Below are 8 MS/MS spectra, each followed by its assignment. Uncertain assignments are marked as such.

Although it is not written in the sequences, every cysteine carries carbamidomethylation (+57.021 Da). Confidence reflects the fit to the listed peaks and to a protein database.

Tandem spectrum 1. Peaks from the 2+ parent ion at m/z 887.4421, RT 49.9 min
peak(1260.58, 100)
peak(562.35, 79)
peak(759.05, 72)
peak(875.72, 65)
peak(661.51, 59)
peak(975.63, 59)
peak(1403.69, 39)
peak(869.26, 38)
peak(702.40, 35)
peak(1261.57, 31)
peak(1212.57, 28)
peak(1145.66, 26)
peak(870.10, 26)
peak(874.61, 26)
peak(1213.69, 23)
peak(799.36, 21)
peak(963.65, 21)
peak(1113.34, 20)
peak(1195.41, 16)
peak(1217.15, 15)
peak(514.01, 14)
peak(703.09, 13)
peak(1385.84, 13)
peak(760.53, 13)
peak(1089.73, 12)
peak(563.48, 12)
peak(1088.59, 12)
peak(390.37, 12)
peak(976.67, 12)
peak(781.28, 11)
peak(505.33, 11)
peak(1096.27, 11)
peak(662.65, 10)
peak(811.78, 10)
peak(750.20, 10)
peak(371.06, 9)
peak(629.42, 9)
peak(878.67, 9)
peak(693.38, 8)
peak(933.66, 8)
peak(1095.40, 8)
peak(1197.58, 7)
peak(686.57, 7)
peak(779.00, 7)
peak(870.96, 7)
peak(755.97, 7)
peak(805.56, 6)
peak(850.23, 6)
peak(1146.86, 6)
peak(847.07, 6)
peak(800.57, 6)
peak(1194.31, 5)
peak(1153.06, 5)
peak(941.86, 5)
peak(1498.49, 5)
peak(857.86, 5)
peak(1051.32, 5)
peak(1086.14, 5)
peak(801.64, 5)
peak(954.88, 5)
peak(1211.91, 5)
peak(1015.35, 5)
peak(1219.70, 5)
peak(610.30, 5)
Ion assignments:
371.06  b3
390.37  y3
505.33  y4
562.35  y5
563.48  y5 13C
661.51  y6
662.65  y6 13C
693.38  y13-H2O 2+
702.40  y13 2+
759.05  y14 2+
878.67  parent-H2O 2+
1095.40  b10-H2O
1113.34  b10
1212.57  b11
1213.69  b11 13C
1403.69  y13
Interpretation: AWIEN[Deamidated]GITNIVGDNTR, 0.75 / something unlisted, 0.25

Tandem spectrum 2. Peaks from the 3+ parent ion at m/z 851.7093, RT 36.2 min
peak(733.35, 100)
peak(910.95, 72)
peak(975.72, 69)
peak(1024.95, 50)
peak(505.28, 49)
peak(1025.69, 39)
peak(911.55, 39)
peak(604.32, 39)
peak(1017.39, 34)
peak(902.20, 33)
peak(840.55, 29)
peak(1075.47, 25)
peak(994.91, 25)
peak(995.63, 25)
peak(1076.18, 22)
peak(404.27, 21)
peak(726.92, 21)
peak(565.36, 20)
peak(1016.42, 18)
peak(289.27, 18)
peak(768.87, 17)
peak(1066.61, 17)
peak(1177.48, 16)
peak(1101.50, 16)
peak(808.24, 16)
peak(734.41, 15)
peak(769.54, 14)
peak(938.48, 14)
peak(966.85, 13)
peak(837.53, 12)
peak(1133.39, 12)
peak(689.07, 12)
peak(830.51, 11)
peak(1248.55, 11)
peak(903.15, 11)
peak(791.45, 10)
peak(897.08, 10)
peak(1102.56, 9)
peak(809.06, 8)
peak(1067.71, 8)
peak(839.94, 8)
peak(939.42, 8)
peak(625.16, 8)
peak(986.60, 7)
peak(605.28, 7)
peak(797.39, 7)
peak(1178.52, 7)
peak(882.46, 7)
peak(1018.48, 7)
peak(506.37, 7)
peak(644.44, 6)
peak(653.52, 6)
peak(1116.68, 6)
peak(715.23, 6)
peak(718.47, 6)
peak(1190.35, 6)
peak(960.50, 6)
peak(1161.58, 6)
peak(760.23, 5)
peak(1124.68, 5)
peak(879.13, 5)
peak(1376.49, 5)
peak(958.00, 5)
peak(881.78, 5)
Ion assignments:
289.27  y3
404.27  y4
505.28  y5
506.37  y5 13C
565.36  b5
604.32  y6
605.28  y6 13C
653.52  y12 2+
689.07  b11 2+
715.23  y7-H2O
726.92  y13 2+
733.35  y7
734.41  y7 13C
768.87  b12 2+
791.45  b7
797.39  b13 2+
808.24  y14 2+
881.78  y15 2+
902.20  b15-H2O 2+
910.95  b15 2+
938.48  b8
939.42  b8 13C
960.50  y9
975.72  b16 2+
994.91  y17 2+
1016.42  b17-NH3 2+ or b17-H2O 2+
1017.39  y10
1018.48  y10 13C
1024.95  b17 2+
1066.61  b18-H2O 2+
1075.47  b18 2+
1101.50  b9
1102.56  b9 13C
1116.68  y19 2+
1133.39  b19 2+
1161.58  b20 2+
1177.48  y11
1178.52  y11 13C
1190.35  b21 2+
1248.55  b10
1376.49  b11
Interpretation: AHLNEPEFYM[Oxidation]QCGNIEVTN[Deamidated]GGR, 0.98
Mods: oxidation on M10 and deamidation on N19; Elemental formula: C107H161N31O38S2; Bonds covered: 16 of 21; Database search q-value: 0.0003

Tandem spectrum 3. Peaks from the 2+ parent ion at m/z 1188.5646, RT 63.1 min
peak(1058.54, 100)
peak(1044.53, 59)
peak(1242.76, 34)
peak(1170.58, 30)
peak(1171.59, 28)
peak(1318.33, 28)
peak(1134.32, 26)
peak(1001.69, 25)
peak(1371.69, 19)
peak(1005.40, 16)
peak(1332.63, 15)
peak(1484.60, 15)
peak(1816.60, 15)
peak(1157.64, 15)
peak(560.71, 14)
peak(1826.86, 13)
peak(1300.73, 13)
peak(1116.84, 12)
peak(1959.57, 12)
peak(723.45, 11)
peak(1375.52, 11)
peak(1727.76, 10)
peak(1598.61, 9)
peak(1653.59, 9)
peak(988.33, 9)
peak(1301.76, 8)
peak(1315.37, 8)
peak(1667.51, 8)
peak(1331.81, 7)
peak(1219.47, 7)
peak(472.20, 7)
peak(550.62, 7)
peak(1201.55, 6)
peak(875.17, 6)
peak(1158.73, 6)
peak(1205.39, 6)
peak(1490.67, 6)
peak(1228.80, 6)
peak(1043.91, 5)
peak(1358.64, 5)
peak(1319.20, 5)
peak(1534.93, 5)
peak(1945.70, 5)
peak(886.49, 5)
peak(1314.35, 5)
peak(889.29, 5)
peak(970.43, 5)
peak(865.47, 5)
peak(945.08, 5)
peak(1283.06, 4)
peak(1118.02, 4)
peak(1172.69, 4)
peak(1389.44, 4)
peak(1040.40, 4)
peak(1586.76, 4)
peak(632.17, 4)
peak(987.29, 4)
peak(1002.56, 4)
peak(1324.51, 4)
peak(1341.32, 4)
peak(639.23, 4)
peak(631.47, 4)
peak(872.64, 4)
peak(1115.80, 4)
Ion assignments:
723.45  y5
875.17  b8-NH3
886.49  y6
987.29  b9-H2O
988.33  b9-NH3
1001.69  y7
1002.56  y7 13C
1005.40  b9
1040.40  y8-H2O
1044.53  y17 2+
1058.54  y8
1134.32  b10
1205.39  b11
1242.76  y10
1300.73  b12-H2O
1301.76  b12-H2O 13C
1358.64  b13-NH3
1371.69  y11
1375.52  b13
1484.60  y12
1490.67  b14
1598.61  y13
1653.59  b15
1727.76  y14
1816.60  b16
1826.86  y15
1945.70  b17
Interpretation: TADYVVENLEALGDYYEIE[Methyl]R, 0.55 / TADYVVENLEALGDYYE[Methyl]IER, 0.35
Same sequence; the site is what is uncertain.

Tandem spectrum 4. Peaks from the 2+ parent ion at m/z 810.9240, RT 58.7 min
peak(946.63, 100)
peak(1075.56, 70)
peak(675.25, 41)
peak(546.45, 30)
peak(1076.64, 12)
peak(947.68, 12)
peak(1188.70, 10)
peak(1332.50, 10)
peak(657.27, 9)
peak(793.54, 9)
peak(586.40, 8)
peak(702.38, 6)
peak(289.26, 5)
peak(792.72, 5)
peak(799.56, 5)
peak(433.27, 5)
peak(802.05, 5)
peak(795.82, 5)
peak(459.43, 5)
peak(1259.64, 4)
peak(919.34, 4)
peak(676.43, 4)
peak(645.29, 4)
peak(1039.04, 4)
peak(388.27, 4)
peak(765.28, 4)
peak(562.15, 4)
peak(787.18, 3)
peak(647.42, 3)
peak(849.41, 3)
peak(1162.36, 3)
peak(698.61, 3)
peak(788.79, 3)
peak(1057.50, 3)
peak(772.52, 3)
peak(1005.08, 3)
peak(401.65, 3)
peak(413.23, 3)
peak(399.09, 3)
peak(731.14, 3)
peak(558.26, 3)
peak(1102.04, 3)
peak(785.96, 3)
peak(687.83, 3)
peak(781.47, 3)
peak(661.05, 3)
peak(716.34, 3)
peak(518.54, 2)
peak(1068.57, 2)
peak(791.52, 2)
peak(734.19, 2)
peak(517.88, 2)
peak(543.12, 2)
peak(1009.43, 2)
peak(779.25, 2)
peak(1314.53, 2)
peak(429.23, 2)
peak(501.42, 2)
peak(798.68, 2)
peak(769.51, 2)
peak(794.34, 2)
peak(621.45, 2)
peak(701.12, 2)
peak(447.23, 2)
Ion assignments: no assignments
Interpretation: no confident match

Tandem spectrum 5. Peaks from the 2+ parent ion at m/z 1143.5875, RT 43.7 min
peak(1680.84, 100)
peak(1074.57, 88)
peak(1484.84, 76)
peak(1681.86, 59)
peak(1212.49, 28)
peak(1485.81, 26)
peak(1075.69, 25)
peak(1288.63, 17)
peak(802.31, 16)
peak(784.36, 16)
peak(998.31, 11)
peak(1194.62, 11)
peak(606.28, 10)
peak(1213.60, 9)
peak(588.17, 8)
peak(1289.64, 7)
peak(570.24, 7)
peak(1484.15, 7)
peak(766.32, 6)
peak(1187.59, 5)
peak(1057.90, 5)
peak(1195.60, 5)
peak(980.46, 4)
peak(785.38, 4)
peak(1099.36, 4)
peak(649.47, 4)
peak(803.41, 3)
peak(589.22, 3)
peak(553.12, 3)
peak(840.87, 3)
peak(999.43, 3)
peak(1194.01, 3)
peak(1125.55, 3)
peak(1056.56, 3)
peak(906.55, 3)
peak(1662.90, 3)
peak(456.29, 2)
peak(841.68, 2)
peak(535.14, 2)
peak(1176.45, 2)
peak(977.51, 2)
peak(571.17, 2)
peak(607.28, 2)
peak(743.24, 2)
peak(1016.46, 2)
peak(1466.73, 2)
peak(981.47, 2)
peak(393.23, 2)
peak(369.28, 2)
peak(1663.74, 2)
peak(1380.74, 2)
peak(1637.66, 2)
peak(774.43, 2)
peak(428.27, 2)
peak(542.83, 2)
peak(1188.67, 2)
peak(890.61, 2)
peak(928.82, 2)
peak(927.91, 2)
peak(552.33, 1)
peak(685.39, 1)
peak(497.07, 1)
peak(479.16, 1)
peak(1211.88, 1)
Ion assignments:
588.17  b6-H2O
606.28  b6
607.28  b6 13C
649.47  y7
784.36  b8-H2O
802.31  b8
803.41  b8 13C
840.87  y18 2+
906.55  y10
977.51  y11
980.46  b10-H2O
998.31  b10
999.43  b10 13C
1056.56  y12-H2O
1074.57  y12
1075.69  y12 13C
1099.36  b11
1187.59  y13
1188.67  y13 13C
1194.62  b12-H2O
1212.49  b12
1213.60  b12 13C
1288.63  y14
1289.64  y14 13C
1466.73  y16-H2O
1484.84  y16
1485.81  y16 13C
1637.66  b17
1662.90  y18-H2O
1663.74  y18-H2O 13C
1680.84  y18
1681.86  y18 13C
Interpretation: GN[Deamidated]SCSVPVPVTIPAGTVTSSGAVK, 0.80 / something unlisted, 0.20

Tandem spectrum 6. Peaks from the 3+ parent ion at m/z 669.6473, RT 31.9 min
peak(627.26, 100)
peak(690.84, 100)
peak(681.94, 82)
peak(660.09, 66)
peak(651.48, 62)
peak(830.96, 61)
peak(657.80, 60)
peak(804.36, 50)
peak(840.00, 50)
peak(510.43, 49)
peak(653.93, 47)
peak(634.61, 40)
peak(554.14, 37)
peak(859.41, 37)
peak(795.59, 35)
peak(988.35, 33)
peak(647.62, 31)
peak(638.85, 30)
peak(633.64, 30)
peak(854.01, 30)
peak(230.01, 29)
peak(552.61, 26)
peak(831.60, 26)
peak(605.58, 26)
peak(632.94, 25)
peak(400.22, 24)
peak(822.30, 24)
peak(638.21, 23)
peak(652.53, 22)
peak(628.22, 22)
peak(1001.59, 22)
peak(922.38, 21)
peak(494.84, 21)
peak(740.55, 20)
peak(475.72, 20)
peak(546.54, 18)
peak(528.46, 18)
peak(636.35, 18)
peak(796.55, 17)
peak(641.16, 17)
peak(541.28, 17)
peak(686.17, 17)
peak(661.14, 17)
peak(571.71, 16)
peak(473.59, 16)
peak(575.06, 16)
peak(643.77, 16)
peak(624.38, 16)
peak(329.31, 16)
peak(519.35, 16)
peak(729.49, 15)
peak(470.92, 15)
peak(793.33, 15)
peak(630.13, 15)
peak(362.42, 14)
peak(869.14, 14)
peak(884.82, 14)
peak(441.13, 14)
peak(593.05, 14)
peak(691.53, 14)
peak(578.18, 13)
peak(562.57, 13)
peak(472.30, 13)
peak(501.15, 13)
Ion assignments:
230.01  b2
400.22  b4
494.84  b9 2+
510.43  y10 2+
554.14  y11 2+
627.26  b6
628.22  b6 13C
633.64  y12 2+
690.84  y13 2+
804.36  y15 2+
830.96  b16 2+
840.00  y16 2+
922.38  y9
988.35  b9
Interpretation: NN[Deamidated]VANINCSPSGTCGITVK, 0.45 / N[Deamidated]NVANINCSPSGTCGITVK, 0.45
Same sequence; the site is what is uncertain.

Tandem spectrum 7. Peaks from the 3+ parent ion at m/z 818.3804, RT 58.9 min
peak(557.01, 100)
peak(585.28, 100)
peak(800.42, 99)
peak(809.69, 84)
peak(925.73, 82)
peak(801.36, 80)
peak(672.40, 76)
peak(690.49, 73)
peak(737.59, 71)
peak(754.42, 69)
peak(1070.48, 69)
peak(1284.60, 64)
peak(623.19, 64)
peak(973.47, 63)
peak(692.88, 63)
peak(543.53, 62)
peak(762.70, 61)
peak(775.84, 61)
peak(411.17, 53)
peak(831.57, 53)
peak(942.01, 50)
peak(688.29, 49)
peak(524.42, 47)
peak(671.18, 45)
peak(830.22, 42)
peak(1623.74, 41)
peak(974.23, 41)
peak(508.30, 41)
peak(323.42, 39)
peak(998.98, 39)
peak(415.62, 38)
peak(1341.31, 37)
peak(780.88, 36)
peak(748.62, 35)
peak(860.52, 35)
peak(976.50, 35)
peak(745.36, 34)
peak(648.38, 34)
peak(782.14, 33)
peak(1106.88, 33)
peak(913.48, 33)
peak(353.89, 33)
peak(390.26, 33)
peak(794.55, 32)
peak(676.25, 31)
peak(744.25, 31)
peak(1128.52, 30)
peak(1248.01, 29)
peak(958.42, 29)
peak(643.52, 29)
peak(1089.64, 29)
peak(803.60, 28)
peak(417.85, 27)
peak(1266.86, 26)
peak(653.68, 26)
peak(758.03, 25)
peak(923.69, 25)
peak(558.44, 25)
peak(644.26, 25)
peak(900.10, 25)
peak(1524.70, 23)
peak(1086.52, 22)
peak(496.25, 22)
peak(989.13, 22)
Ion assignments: no assignments
Interpretation: unassigned

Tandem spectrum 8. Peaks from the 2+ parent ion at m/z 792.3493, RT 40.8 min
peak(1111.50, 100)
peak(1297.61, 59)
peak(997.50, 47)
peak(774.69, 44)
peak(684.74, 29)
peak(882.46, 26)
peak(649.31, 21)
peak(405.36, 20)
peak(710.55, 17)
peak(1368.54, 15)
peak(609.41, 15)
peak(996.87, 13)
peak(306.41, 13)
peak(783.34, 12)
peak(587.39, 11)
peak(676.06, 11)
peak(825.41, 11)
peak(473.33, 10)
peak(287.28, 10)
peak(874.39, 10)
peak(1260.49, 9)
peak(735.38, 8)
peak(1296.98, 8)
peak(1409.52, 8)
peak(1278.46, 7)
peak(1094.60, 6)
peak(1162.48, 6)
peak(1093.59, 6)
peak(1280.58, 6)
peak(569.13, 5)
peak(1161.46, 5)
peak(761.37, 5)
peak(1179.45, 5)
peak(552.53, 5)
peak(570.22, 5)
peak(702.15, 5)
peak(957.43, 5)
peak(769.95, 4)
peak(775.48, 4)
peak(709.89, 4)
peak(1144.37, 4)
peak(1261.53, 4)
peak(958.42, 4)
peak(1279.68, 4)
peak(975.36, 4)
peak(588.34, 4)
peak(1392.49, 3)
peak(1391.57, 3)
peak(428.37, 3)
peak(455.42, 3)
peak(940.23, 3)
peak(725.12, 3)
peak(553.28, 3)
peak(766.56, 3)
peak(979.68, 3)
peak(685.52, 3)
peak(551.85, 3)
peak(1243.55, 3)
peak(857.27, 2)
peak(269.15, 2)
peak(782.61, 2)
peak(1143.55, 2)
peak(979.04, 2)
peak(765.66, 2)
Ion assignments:
269.15  b3-H2O
287.28  b3
306.41  y2
405.36  y3
455.42  b4-H2O
473.33  b4
552.53  y4
587.39  b5
588.34  b5 13C
609.41  y5
649.31  y11 2+
676.06  y12-H2O 2+
684.74  y12 2+
702.15  b6
710.55  y6
735.38  y13 2+
783.34  parent-H2O 2+
825.41  y7
857.27  b8-NH3
874.39  b8
882.46  y8
957.43  b9-H2O
975.36  b9
997.50  y9
1093.59  y10-H2O
1094.60  y10-NH3
1111.50  y10
1161.46  b11-H2O
1162.48  b11-NH3
1179.45  b11
1260.49  b12-H2O
1278.46  b12
1280.58  y11-NH3
1297.61  y11
1368.54  y12
1391.57  b13-H2O
1392.49  b13-NH3
1409.52  b13
Interpretation: NTAWNN[Deamidated]GDTGFVMR, 0.98
Mods: deamidation on N6; Elemental formula: C67H98N20O23S; Bonds covered: 13 of 13; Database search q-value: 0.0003

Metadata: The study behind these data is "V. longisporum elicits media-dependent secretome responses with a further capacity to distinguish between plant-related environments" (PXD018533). The material is from Verticillium longisporum. Sample details: strain: Vl43; material: culture supernatant (exoproteome); medium: simulated xylem medium; time: 4 days in test medium after 4 days pre-culture. Digestion of the proteins employed trypsin. Mass spectrometer LTQ Orbitrap Velos, fragmentation CID. MS2 resolution: low (0.5 m/z tolerance).